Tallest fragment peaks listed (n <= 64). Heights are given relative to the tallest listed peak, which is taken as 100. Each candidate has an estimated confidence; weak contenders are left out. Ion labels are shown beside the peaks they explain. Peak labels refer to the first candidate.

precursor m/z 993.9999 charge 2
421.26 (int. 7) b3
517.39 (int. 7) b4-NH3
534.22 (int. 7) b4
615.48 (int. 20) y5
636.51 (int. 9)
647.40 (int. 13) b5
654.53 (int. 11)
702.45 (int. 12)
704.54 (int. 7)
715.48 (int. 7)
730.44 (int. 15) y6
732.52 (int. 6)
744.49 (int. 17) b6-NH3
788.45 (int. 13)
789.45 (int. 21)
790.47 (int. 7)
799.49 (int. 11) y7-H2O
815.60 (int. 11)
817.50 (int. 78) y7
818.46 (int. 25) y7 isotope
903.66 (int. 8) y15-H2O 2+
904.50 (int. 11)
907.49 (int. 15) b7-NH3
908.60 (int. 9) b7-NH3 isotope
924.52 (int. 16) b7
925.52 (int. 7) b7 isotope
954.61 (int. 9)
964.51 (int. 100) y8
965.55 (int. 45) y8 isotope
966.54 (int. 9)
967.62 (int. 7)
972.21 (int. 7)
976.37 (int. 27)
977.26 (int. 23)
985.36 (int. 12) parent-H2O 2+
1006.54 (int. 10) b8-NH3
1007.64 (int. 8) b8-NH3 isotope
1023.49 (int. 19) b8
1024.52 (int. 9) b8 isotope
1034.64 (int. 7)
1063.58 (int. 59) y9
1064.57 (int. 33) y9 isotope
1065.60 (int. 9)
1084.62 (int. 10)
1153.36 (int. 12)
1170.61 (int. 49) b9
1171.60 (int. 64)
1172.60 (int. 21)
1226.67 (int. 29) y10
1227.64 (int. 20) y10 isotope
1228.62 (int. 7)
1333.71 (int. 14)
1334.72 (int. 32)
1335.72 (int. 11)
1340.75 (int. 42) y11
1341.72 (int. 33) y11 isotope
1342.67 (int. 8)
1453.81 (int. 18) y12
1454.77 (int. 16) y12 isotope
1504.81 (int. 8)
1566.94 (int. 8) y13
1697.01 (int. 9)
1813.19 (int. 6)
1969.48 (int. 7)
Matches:
1. YQELLNYVFSDNQVVR, probability 0.99
Modifications: none | Calculated monoisotopic mass: 1985.9847 Da | Error: +0.3 ppm | Neutral mass: 1985.985 Da | Order taken from the database: Y1-E3, N12-R16

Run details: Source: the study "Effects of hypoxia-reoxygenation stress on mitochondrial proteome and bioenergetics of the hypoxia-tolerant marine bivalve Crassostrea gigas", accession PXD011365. Taxon: Magallana gigas. Experimental condition: material: gill mitochondria; extract: phosphoprotein-enriched mitochondrial proteins. Peptides were generated by digestion with trypsin. Fragment masses are of low resolution, good to about 0.5 m/z.